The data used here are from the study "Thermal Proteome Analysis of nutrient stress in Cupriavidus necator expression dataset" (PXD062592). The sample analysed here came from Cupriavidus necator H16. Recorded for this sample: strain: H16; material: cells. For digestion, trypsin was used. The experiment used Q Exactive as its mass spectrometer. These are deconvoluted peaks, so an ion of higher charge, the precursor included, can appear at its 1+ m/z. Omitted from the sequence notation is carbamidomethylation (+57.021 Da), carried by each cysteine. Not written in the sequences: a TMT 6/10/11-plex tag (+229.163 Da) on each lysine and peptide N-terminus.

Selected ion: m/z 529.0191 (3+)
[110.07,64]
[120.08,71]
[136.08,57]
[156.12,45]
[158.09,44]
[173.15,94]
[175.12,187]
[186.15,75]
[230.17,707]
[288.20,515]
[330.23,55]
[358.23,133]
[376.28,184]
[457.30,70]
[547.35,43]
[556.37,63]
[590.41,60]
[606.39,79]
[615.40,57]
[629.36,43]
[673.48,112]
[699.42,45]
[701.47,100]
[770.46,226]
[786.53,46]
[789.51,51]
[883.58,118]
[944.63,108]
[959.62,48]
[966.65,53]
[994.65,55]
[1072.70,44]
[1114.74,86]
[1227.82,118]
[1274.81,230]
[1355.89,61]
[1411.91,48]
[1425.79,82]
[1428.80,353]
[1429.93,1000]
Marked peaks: 376.28 -> y_1 +K | 944.63 -> y_5 | 1114.74 -> y_7 +GI | 1227.82 -> y_8 +L | 358.23 -> b_1 +Q | 330.23 -> a_1 | 230.17 -> intact tag
Best match: QLGIGGPKK
Probability: 65%
Close rivals: anything else [35%]
Observed mass: 1584.035 Da